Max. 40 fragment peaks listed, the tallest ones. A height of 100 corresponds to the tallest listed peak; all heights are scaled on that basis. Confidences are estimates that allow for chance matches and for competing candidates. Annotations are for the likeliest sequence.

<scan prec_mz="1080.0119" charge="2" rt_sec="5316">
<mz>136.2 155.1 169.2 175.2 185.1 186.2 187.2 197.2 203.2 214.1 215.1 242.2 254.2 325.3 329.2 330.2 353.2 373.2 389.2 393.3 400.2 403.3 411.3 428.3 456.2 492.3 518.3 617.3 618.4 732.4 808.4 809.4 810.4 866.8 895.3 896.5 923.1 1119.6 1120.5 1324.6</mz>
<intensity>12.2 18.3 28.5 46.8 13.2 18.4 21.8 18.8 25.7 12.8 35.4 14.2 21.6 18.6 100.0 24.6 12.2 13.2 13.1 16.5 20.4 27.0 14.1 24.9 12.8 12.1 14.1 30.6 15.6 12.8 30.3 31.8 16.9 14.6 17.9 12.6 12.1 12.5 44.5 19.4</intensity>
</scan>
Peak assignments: 403.3 is y3 +LDR | 518.3 is y4 +D | 617.3 is y5 +V | 732.4 is y6 +D | 895.3 is y7 +Y | 203.2 is b2 +MA | 373.2 is b4 +IG | 185.1 is b2-H2O | 175.2 is y1 or a2 | 136.2 is Imm-Y | 618.4 is y5 iso1 | 896.5 is y7 iso1
Putative peptide: MAIGPVVDNGFYYDVDLDR (fairly high)
Chemical formula: C97H143N23O31S
Monoisotopic mass: 2158.0041 Da
Precursor mass error: +2.4 ppm
Matched intensity: 27%
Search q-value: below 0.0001
Observed mass: 2158.009 Da

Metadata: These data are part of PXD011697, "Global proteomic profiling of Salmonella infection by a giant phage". The specimen is from Salmonella phage SPN3US. The sample: material: cells; medium: M9CA medium with glucose. Cleavage enzyme: trypsin. Data were collected on Orbitrap Fusion Lumos. Fragments were measured at unit resolution, so match them within 0.5 m/z.